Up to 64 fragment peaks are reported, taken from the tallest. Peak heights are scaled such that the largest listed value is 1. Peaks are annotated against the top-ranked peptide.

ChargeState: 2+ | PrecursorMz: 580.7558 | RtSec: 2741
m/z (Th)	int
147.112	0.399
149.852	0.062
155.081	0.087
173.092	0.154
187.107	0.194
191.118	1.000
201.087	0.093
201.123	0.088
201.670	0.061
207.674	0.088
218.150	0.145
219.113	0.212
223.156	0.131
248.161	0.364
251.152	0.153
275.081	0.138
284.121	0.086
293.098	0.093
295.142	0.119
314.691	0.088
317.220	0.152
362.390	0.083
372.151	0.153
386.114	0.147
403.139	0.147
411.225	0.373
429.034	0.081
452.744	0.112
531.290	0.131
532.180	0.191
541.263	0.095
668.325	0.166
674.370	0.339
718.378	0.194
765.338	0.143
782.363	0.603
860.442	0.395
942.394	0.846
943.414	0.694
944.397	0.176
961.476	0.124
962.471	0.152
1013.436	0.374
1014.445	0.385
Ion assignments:
m/z 191.118: a2+
m/z 942.394: y7+
m/z 782.363: y6+
m/z 147.112: y1+
m/z 1014.445: y8+ isotope
m/z 1013.436: y8+
m/z 411.225: y3+
m/z 248.161: y2+
m/z 219.113: b2+
m/z 532.180: internal C(+57.02)NQE
m/z 668.325: y5+
m/z 372.151: internal NQE
m/z 403.139: internal C(+57.02)NQ
m/z 765.338: y6-NH3+
m/z 275.081: internal C(+57.02)N
Proposed sequence: FAC(+57.02)NQEYTK (confidence 99%)
Modified residues: carbamidomethylation on C3 | Molecular formula: C50H73N13O17S | Explained intensity: 55% | Bond coverage: 7 of 8 | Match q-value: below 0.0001 | Source protein: Uncharacterized protein (Bd0161, Q6MRC7) | Residues: 266-274 | Measured neutral mass: 1159.497 Da

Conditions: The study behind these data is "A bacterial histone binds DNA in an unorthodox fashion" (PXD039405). Conditions of this sample: organism: Bdellovibrio bacteriovorus; material: cells; extract: whole cell extract; method: Q Exactive, HCD, 120 min gradient. Peptides were generated by digestion with trypsin. The peptide ions were fragmented by HCD.